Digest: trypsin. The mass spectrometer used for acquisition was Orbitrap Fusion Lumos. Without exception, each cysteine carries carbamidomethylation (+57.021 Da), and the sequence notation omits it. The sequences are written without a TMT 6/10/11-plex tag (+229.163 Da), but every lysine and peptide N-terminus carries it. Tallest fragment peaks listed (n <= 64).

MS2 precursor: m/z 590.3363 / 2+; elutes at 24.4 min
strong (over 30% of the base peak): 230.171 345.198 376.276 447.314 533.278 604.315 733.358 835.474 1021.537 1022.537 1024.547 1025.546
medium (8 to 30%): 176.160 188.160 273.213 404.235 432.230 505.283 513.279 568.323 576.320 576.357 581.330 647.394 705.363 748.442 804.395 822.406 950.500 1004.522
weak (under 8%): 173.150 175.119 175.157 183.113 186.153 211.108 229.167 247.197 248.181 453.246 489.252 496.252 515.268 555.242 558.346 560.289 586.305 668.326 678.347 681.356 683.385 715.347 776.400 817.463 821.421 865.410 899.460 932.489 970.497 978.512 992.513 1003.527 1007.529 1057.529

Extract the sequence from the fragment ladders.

The precursor has m/z 590.3363 and charge 2+, which gives a neutral mass of 1178.658 Da.

Here is the y series, read from the C-terminus and starting from water plus a proton (19.018):
y1 376.276: +357.258 = K(+229.16)
y2 447.314: +71.038 = A
y3 576.357: +129.043 = E
y4 647.394: +71.037 = A
y5 748.442: +101.048 = T
y6 835.474: +87.032 = S
Last y -> MH+ (whole peptide): 344.19 = D with the terminal +229.16

From a start of one proton (1.007), the b ions read from the N-terminal end:
b1 345.198: +344.191 = D with the terminal +229.16
b2 432.230: +87.032 = S
b3 533.278: +101.048 = T
b4 604.315: +71.037 = A
b5 733.358: +129.043 = E
b6 804.395: +71.037 = A
From the end of the b ladder to the whole peptide (MH+, less water): 357.26 = K(+229.16)

The peptide matched here is DSTAEAK; its mass is calculated as 1178.655 Da.

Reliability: 99%
What each peak is:
* 230.171 = intact tag
* 345.198 = b1
* 376.276 = y1
* 404.235 = a2
* 432.230 = b2
* 447.314 = y2
* 505.283 = a3
* 515.268 = b3-H2O
* 533.278 = b3
* 558.346 = y3-H2O
* 576.320 = a4
* 576.357 = y3
* 581.330 = prec-H2O 2+
* 586.305 = b4-H2O
* 604.315 = b4
* 647.394 = y4
* 705.363 = a5
* 715.347 = b5-H2O
* 733.358 = b5
* 748.442 = y5
* 776.400 = a6
* 804.395 = b6
* 817.463 = y6-H2O
* 835.474 = y6